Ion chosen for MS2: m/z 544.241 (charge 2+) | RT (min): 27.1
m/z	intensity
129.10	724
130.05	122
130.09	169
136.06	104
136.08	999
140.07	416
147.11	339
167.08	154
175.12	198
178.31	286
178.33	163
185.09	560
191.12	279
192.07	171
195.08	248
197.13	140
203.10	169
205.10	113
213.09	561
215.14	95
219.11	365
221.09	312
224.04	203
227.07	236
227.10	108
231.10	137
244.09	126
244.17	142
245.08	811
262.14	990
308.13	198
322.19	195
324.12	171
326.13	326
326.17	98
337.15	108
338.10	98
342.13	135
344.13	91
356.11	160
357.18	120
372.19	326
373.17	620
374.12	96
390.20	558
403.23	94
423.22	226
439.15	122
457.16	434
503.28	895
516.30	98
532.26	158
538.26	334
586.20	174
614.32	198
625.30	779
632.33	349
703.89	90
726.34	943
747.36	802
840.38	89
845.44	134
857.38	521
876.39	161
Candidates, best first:
* ETMTSSEFR - firm, 99%
Mods: none | Elemental formula: C44H70N12O18S | Monoisotopic mass: 1086.4652 Da | Explained intensity: 20% | Cleavages seen: 6 of 8 | Observed mass: 1086.467 Da
Ion assignments:
- 175.12: y(1)
- 322.19: y(2)
- 538.26: y(4)
- 625.30: y(5)
- 726.34: y(6)
- 857.38: y(7)
- 231.10: b(2)
- 213.09: b(2)-H2O
- 344.13: b(3)-H2O
- 203.10: a(2)

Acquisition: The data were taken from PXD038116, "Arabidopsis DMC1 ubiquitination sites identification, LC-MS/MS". Recorded for this sample: organism: Arabidopsis thaliana; material: recombinant DMC1 protein purified from Escherichia coli; treatment: in vitro ubiquitination assay. Peptides were generated by digestion with trypsin. What were the spectra measured on? Orbitrap Fusion Lumos.